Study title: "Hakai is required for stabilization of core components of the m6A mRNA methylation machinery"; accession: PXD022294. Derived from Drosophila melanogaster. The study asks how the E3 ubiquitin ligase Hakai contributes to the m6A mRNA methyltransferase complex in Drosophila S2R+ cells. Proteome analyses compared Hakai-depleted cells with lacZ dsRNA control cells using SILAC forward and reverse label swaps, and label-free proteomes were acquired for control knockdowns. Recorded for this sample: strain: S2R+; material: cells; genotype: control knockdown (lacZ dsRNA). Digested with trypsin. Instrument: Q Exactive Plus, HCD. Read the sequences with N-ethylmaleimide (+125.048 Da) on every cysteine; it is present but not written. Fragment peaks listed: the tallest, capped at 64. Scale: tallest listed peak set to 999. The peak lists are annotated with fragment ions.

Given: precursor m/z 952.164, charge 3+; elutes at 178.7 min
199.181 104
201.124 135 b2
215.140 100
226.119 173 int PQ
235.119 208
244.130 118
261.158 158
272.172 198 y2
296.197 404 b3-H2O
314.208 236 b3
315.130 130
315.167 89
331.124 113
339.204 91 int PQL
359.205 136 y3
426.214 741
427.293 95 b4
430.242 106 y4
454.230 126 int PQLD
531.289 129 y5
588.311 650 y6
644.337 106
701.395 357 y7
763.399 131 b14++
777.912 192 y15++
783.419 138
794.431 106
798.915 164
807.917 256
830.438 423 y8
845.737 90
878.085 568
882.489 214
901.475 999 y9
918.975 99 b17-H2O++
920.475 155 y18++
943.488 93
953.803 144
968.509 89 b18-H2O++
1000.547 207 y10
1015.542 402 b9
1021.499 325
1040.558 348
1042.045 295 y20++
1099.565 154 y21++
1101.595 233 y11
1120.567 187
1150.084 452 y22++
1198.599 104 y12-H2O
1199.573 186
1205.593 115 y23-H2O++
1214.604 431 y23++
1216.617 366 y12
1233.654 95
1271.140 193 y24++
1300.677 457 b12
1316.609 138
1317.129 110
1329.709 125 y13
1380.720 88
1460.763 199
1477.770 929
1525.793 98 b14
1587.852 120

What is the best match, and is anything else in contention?
- LSLLETDSRPSTPQLDTVAELGTASPR, probability 99%

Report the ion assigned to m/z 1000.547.
Identity of m/z 1000.547: y10 - the last 10 residues (VAELGTASPR), charge 1+.

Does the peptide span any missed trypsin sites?
None present.

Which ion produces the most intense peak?
Identity of m/z 901.475: y9 - the last 9 residues (AELGTASPR), charge 1+.

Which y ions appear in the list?
y2, y3, y4, y5, y6, y7, y8, y9, y10, y11, y12, y13, y15, y18, y20, y21, y22, y23 and y24.